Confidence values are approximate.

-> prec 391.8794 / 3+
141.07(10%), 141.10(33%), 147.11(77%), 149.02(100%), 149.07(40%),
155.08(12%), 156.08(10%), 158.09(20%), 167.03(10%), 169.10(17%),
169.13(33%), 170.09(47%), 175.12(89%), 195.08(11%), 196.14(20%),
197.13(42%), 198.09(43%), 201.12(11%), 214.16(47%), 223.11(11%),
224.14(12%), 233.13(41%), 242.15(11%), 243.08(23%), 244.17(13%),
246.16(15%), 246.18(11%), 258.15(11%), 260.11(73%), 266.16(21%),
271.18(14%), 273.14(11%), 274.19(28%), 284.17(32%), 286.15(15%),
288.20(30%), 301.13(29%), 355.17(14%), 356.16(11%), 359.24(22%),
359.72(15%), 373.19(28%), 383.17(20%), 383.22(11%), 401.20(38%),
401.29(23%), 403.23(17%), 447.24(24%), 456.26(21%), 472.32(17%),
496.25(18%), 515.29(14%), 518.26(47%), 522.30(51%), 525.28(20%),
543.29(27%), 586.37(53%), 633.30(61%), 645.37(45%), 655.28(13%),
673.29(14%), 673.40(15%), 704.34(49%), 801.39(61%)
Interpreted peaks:
158.09 y1-NH3+
175.12 y1+
274.19 y2+
286.15 b2+
403.23 y3+
456.26 b4+
515.29 a5+
518.26 y4+
525.28 b5-H2O+
543.29 b5+
Best hit: RELGSLDEVR [confident]
Modifications: none | Calculated mass: 1172.6149 Da | Error: +1.2 ppm | Bonds covered: 7 of 9 | Protein: Biliverdin reductase A (Blvra, P46844) | Protein positions: 45-54 | Taxon: Rattus norvegicus | Neutral mass: 1172.616 Da
Probable second peptide in the scan: MQLPAGEYHK (3+, m/z 391.86): y1+ 147.11, b2+ 260.11, y2+ 284.17, b3+ 373.19, y3+ 447.24, y5+ 633.30, y6+ 704.34, y7+ 801.39

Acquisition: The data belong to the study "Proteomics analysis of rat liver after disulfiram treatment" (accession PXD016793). Material from Rattus norvegicus was analysed. Recorded for this sample: strain: Sprague-Dawley; material: liver; treatment: none (standard diet alone); dose: 0 mg/kg body weight; medium: standard diet; time: 12 weeks. Proteolytic enzyme: trypsin. MS/MS on Q Exactive, fragmentation by HCD.